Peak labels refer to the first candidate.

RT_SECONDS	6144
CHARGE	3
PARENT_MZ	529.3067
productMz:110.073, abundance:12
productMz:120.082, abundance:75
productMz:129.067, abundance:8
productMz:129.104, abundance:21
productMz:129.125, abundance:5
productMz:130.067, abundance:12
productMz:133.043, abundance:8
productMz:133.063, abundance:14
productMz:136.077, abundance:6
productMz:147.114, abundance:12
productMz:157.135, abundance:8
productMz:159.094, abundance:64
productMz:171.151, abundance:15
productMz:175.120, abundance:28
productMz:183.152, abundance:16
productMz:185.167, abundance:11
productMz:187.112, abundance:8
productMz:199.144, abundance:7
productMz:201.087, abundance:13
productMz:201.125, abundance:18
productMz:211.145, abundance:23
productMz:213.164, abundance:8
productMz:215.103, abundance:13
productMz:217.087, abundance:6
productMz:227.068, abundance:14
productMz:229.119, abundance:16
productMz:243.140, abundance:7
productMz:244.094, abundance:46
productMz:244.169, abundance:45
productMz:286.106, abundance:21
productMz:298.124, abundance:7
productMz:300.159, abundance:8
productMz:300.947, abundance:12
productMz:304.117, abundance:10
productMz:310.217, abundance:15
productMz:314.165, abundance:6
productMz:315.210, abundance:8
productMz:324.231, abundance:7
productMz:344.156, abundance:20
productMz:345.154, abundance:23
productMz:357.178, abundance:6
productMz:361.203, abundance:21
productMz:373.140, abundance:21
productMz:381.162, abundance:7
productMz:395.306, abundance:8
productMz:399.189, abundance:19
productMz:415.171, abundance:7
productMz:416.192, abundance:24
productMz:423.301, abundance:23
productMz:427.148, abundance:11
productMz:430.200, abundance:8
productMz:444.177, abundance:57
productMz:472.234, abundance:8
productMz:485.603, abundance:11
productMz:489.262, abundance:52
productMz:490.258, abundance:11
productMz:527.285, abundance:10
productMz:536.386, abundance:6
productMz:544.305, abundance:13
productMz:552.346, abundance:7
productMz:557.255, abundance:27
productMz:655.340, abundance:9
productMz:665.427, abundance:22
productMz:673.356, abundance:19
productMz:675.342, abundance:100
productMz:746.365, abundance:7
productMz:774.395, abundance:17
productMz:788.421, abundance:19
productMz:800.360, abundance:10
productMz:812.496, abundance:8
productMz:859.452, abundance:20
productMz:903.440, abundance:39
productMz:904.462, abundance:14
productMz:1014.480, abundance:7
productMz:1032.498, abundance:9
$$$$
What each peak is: 147.114: y1, 244.169: y2, 315.210: y3, 544.305: y5, 673.356: y6, 774.395: y7, 211.145: b2, 324.231: b3, 423.301: b4, 536.386: b5, 665.427: b6, 812.496: b7, 129.104: y1-H2O, 527.285: y5-NH3, 655.340: y6-H2O, 904.462: y8-NH3, 1032.498: y9-H2O, 183.152: a2, 395.306: a4, 310.217: PLV internal, 552.346: PLVIE internal, 120.082: imm(F)
Likeliest peptide: LPLVIEFTEQTAPK
Estimated confidence: very strong, 99%
Modifications: none
Calculated mass: 1584.8763 Da
Bonds covered: 11 of 13
Protein's organism: Homo sapiens
Neutral mass: 1584.898 Da
Termini: one end was not made by the enzyme
Order taken from the database: L1-P2, Q10-T11

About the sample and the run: Sample species: Homo sapiens. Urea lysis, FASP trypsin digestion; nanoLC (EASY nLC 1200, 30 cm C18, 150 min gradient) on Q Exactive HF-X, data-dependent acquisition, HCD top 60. Sample conditions: strain: HK-2; material: cells. The proteins were cleaved with trypsin. Ion dissociation was performed by HCD.